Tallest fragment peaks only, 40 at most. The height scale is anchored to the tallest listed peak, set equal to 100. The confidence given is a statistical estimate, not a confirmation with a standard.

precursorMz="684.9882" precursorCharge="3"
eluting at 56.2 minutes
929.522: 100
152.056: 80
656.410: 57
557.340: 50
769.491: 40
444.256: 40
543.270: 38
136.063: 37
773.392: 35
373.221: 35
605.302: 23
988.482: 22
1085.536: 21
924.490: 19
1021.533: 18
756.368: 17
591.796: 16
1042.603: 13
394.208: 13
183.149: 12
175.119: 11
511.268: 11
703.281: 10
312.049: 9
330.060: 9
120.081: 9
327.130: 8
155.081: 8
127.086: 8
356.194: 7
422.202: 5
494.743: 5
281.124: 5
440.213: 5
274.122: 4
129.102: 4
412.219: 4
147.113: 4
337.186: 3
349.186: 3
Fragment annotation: 147.113 (y1); 988.482 (y8); 494.743 (y8^2+); 1085.536 (y9); 543.270 (y9^2+); 591.796 (y10^2+); 703.281 (b7); 129.102 (y1-H2O); 1021.533 (y9-CH4SO); 511.268 (y9-CH4SO^2+); 605.302 (b7-H3PO4); 773.392 (b9-H3PO4); 120.081 (F immonium)
Top candidate: QGPVS[Phospho]PGPAPPPSFIM[Oxidation]SYK (90%)
Chemical formula: C91H138N21O29PS | Precursor error: +0.0 ppm | Cleavages seen: 5 of 18 | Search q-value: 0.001 | Protein: Lysine-specific demethylase 5A (KDM5A, P29375) | Neutral mass: 2051.943 Da

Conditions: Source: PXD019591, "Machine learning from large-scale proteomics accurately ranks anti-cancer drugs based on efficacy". Organism of origin: Homo sapiens. Proteomic and phosphoproteomic profiling of a panel of AML, esophageal and hepatocellular carcinoma cell lines, each grown in three independent cultures, to train a machine learning model that ranks anti-cancer drugs by efficacy. Runs are basal profiles without drug treatment. Recorded for this sample: material: cancer cell line. Digestion of the proteins employed trypsin. Instrument | Q Exactive Plus.